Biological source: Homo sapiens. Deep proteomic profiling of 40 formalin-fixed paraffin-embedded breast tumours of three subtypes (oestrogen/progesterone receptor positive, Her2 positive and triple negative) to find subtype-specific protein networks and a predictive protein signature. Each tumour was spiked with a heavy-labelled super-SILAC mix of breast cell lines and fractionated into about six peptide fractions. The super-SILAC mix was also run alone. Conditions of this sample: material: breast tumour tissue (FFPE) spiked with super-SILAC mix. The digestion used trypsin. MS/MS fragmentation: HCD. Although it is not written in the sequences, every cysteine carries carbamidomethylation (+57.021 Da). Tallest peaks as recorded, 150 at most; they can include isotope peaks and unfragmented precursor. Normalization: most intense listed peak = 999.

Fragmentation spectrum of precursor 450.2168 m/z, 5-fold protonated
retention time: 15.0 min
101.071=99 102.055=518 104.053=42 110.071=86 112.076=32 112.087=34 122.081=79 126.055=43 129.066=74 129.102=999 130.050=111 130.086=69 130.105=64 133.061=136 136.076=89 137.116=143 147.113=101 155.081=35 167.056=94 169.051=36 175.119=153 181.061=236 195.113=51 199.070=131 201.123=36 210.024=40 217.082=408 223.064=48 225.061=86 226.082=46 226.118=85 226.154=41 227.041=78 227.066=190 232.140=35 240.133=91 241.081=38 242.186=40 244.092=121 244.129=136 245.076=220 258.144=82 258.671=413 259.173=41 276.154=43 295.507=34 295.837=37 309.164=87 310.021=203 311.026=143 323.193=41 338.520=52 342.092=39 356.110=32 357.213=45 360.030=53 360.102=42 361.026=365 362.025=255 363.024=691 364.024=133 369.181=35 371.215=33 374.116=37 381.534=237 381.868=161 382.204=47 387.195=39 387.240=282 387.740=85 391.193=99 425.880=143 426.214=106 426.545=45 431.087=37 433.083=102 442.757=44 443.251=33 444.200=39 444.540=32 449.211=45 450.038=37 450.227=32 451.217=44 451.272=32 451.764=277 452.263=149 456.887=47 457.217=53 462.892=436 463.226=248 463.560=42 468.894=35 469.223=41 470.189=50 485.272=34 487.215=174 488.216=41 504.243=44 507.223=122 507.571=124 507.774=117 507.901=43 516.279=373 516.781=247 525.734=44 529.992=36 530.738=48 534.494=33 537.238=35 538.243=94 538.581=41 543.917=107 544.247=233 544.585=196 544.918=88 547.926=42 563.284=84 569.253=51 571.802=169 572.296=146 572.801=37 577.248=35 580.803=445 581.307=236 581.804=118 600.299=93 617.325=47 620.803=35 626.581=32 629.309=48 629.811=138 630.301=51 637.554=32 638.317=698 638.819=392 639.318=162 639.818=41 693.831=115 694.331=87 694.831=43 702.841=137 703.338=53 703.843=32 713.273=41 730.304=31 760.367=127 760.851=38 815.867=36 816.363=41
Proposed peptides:
  LKDQDQDEDEEEKEKRGR (99%)
PTMs: none
Chemical formula: C89H147N29O39
Calculated mass: 2246.0411 Da
Explained intensity: 38%
Bonds covered: 14 of 17
Protein match: General transcription factor IIF subunit 1 (GTF2F1, P35269)
Location: 182-199
Precursor neutral mass: 2246.048 Da
Interpreted peaks: 175.119 [y1] | 232.140 [y2] | 130.086 [y3^3] | 258.671 [y4^2] | 323.193 [y5^2] | 387.240 [y6^2] | 516.279 [y8^2] | 580.803 [y9^2] | 638.317 [y10^2] | 425.880 [y10^3] | 702.841 [y11^2] | 468.894 [y11^3] | 242.186 [b2] | 357.213 [b3] | 485.272 [b4] | 600.299 [b5] | 371.215 [y3-NH3] | 442.757 [y7-H2O^2] | 443.251 [y7-NH3^2] | 507.774 [y8-NH3^2] | 571.802 [y9-H2O^2] | 572.296 [y9-NH3^2] | 629.309 [y10-H2O^2] | 629.811 [y10-NH3^2] | 693.831 [y11-H2O^2] | 815.867 [y13-NH3^2] | 342.092 [int. DED-H2O] | 356.110 [int. EDE-H2O] | 360.102 [int. DED] | 374.116 [int. EDE] | 487.215 [int. KDQD] | 101.071 [Imm-Q] | 102.055 [Imm-E] | 112.087 [Imm-R-NH3] | 259.173 [y4^2 13C] | 387.740 [y6^2 13C] | 426.214 [y10^3 13C] | 426.545 [y10^3 13C2] | 488.216 [int. KDQD 13C] | 516.781 [y8^2 13C] | 572.801 [y9-NH3^2 13C] | 581.307 [y9^2 13C] | 581.804 [y9^2 13C2] | 638.819 [y10^2 13C] | 639.318 [y10^2 13C2] | 639.818 [y10^2 13C3] | 694.331 [y11-H2O^2 13C] | 694.831 [y11-H2O^2 13C2] | 703.338 [y11^2 13C] | 703.843 [y11^2 13C2] | 816.363 [y13-NH3^2 13C]